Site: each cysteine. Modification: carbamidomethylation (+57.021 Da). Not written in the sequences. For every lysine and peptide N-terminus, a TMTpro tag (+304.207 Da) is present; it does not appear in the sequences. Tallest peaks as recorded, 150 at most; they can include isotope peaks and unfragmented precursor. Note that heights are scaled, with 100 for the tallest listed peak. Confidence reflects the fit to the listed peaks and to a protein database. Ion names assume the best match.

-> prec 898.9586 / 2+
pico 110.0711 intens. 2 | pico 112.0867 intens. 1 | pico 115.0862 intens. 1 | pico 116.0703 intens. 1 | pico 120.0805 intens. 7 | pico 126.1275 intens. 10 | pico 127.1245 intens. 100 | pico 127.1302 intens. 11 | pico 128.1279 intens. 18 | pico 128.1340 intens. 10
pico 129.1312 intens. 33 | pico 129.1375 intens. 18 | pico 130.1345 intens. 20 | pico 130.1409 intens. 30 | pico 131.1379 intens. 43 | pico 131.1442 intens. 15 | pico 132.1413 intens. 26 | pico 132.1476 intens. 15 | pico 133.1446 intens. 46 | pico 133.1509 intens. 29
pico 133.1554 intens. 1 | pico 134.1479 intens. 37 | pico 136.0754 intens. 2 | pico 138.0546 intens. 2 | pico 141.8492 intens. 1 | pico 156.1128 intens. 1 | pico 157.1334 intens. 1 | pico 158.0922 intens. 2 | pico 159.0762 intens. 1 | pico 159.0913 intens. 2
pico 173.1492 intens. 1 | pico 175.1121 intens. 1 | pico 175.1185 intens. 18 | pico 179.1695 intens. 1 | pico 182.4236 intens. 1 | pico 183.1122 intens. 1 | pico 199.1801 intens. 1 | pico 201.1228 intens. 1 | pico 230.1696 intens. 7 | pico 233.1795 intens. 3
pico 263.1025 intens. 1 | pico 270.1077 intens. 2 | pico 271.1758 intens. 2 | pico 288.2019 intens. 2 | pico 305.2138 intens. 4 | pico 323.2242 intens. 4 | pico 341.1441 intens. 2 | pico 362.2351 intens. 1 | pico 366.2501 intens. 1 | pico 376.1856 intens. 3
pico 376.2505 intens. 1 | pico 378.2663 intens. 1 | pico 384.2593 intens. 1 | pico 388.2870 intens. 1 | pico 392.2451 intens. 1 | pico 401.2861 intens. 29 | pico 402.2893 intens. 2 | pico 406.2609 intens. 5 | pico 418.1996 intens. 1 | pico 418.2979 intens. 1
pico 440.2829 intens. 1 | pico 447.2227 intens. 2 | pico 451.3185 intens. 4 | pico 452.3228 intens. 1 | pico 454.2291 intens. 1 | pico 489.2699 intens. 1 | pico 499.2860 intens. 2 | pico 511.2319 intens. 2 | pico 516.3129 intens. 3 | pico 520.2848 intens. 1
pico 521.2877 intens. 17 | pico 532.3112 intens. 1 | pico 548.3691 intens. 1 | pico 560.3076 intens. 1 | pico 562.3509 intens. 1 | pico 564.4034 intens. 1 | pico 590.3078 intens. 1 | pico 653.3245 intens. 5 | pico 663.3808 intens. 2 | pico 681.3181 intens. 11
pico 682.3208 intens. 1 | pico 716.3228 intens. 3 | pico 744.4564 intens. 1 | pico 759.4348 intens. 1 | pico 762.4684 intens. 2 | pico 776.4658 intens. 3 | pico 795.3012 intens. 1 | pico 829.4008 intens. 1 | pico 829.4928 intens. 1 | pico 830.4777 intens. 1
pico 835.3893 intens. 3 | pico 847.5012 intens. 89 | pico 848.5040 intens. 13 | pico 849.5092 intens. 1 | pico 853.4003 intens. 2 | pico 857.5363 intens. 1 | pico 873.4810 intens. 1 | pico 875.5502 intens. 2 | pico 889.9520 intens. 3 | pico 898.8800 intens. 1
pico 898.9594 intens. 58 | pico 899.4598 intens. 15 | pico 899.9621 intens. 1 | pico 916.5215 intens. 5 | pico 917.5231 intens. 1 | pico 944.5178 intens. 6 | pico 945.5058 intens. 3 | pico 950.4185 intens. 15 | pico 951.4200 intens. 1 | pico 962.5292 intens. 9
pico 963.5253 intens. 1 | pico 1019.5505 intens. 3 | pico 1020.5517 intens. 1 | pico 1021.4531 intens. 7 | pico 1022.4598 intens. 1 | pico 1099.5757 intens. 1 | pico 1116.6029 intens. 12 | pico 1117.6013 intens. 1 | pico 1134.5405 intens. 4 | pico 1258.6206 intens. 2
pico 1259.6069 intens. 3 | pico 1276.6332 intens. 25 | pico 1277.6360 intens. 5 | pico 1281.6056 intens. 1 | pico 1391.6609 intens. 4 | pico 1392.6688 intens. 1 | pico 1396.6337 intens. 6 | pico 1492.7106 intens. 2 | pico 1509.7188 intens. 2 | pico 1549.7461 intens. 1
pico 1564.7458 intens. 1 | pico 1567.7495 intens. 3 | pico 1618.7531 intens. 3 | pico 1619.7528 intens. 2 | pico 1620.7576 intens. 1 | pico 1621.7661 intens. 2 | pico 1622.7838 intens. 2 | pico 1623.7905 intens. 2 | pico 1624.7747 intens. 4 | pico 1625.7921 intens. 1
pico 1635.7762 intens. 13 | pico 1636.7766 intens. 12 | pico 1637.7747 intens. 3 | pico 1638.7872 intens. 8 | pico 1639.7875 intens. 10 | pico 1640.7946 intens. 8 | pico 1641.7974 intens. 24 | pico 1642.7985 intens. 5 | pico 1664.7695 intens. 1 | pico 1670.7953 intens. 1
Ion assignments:
m/z 175.1185: y1 +R
m/z 288.2019: y2 +L
m/z 401.2861: y3 +L
m/z 516.3129: y4 +D
m/z 663.3808: y5 +F
m/z 776.4658: y6 +L
m/z 847.5012: y7 +A
m/z 962.5292: y8 +D
m/z 1019.5505: y9 +G
m/z 1116.6029: y10 +P
m/z 1276.6332: y11 +C
m/z 1391.6609: y12 +D
m/z 406.2609: b1 +T
m/z 521.2877: b2 +D
m/z 681.3181: b3 +C
m/z 835.3893: b5 +PG
m/z 950.4185: b6 +D
m/z 1021.4531: b7 +A
m/z 1134.5405: b8 +L
m/z 1281.6056: b9 +F
m/z 1396.6337: b10 +D
m/z 1509.7188: b11 +L
m/z 158.0922: y1-17
m/z 271.1758: y2-17
m/z 384.2593: y3-17
m/z 499.2860: y4-17
m/z 759.4348: y6-17
m/z 829.4928: y7-18
m/z 830.4777: y7-17
m/z 944.5178: y8-18
m/z 945.5058: y8-17
m/z 1099.5757: y10-17
m/z 1258.6206: y11-18
m/z 1259.6069: y11-17
m/z 378.2663: a1
m/z 653.3245: a3
m/z 889.9520: prec-18^2
m/z 898.9594: prec^2
m/z 263.1025: int. FD
m/z 270.1077: int. PGD
m/z 341.1441: int. PGDA
m/z 376.1856: int. LFD
m/z 447.2227: int. DALF
m/z 454.2291: int. PGDAL
m/z 489.2699: int. LFDL
m/z 112.0867: Imm-R-17
m/z 120.0805: Imm-F
m/z 305.2138: whole tag
m/z 126.1275: reporter
m/z 127.1245: reporter
m/z 127.1302: reporter
m/z 128.1279: reporter
m/z 128.1340: reporter
m/z 129.1312: reporter
m/z 129.1375: reporter
m/z 130.1345: reporter
m/z 130.1409: reporter
m/z 131.1379: reporter
m/z 131.1442: reporter
m/z 132.1413: reporter
m/z 132.1476: reporter
m/z 133.1446: reporter
m/z 133.1509: reporter
m/z 133.1554: reporter
m/z 134.1479: reporter
m/z 402.2893: y3 iso1
m/z 682.3208: b3 iso1
m/z 848.5040: y7 iso1
m/z 849.5092: y7 iso2
m/z 899.4598: prec^2 iso1
m/z 899.9621: prec^2 iso2
m/z 951.4200: b6 iso1
m/z 963.5253: y8 iso1
m/z 1020.5517: y9 iso1
m/z 1022.4598: b7 iso1
m/z 1117.6013: y10 iso1
m/z 1277.6360: y11 iso1
m/z 1392.6688: y12 iso1
Ranking:
#1 TDCPGDALFDLLR | secure, 99%
Elemental formula: C72[13C]7H126N18[15N]2O25S | Share of listed intensity explained: 83% | Cleavages seen: 12 of 12 | Protein: N-acetylmuramoyl-L-alanine amidase (PGLYRP2, Q96PD5) | Position in protein: 528-540 | Organism: Homo sapiens | Measured neutral mass: 1795.903 Da

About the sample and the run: The sample derives from Homo sapiens. The protein sample was treated with trypsin for digestion. Mass spectrometer: Orbitrap Exploris 480. Fragmentation method: HCD.